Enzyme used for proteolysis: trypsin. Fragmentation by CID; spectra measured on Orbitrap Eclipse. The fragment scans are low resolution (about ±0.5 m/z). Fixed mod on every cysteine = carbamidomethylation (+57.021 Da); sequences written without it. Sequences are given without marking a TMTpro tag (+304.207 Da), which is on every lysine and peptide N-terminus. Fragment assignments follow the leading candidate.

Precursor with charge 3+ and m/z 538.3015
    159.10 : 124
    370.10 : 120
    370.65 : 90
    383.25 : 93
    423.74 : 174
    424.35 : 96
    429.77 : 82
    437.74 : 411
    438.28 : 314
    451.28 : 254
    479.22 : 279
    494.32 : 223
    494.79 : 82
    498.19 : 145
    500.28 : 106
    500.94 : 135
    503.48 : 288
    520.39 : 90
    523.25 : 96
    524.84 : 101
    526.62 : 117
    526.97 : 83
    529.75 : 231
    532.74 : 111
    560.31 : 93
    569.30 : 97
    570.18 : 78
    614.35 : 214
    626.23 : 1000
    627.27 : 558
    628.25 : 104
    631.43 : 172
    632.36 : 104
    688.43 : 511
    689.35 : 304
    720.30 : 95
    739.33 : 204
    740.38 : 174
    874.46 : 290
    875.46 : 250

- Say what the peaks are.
  159.10 [imm. W], 370.10 [y7 2+], 383.25 [y3], 437.74 [b6 2+], 494.32 [b7 2+], 498.19 [y4], 523.25 [b8 2+], 560.31 [b3], 569.30 [y5], 626.23 [y6], 631.43 [b4], 688.43 [b5], 720.30 [b12 2+], 739.33 [y7], 874.46 [b6]

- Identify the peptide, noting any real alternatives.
  AALAGWLGADAHR (0.99)

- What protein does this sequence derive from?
  Putative ATP/GTP-binding protein (KY5_0870c, A0A291Q2Z8), residues 156 to 168.

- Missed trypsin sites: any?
  No, none.

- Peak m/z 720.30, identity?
  The signal at m/z 720.30 corresponds to b12 2+, namely the first 12 residues (AALAGWLGADAH), charge 2+.